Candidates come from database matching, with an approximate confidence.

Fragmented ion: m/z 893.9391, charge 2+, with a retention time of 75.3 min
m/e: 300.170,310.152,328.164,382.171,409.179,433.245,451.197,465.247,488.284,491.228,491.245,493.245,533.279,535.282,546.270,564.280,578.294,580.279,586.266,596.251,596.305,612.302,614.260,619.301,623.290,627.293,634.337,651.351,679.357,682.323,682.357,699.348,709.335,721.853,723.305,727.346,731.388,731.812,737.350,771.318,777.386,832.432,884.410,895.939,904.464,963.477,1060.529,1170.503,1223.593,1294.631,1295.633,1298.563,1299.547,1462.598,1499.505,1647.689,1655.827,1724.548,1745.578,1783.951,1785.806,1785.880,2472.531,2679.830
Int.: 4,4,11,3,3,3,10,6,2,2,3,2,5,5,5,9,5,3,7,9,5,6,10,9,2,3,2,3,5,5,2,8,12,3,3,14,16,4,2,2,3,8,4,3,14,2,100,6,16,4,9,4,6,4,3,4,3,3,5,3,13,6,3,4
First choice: ITMFAYPMTPTDASIK (prob. 90%)
Modified residues: none
Formula: C81H127N17O24S2
Theoretical neutral mass: 1785.8681 Da
Bond coverage: 7 of 15
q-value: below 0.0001
From protein: Aggrecan core protein (acana, A0A6P6PU88)
Precursor neutral mass: 1785.864 Da
Peak annotations:
- y6, 634.337
- y7 +P, 731.388
- y8 +T, 832.432
- y9 +M, 963.477
- y10 +P, 1060.529
- y11 +Y, 1223.593
- y11^2, 612.302
- y12 +A, 1294.631
- b4, 493.245
- b5 +A, 564.280
- b6 +Y, 727.346
- b3-18, 328.164
- b5-18, 546.270
- b6-18, 709.335
- a4, 465.247
- a6, 699.348
- internal FAY, 382.171
- internal TMFA, 451.197

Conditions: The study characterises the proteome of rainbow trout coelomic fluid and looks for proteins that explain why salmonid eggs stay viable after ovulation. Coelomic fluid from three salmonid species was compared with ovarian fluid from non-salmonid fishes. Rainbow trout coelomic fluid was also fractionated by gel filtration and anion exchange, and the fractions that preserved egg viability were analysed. Proteins were subjected to digestion with trypsin. What were the spectra measured on? timsTOF Pro.